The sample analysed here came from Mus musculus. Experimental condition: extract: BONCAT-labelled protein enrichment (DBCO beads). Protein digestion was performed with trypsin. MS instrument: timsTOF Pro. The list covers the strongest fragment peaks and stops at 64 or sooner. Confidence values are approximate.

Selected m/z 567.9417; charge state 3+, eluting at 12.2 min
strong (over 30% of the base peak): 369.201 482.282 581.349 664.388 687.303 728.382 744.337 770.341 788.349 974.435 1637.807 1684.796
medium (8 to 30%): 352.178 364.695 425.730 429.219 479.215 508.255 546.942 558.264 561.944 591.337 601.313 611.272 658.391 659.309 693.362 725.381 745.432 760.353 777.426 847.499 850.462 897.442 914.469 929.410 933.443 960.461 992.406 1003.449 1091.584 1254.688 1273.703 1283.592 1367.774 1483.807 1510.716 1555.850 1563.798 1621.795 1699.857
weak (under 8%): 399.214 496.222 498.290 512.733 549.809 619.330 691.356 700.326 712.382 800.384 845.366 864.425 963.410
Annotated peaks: 369.201 (y3 +HGR), 482.282 (y4 +I), 581.349 (y5 +V), 728.382 (y6 +M[+15.9949]), 364.695 (y6^2), 914.469 (y7 +W), 508.255 (y8^2 +T), 429.219 (b4), 558.264 (b5 +E), 687.303 (b6 +E), 788.349 (b7 +T), 974.435 (b8 +W), 352.178 (y3-NH3), 664.388 (y6-CH4SO), 850.462 (y7-CH4SO), 897.442 (y7-NH3), 770.341 (b7-H2O), 479.215 (b8-NH3^2), 659.309 (a6), 760.353 (a7), 561.944 (precursor-H2O^3)
Leading candidate: RNSAEETWM[+15.9949]VIHGR
Confidence: very strong
Formula: C71H112N24O23S
Intensity explained: 56%
Backbone bonds with an ion: 8 of 13
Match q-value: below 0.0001
From protein: Cytochrome b5 type B (Cyb5b, Q9CQX2)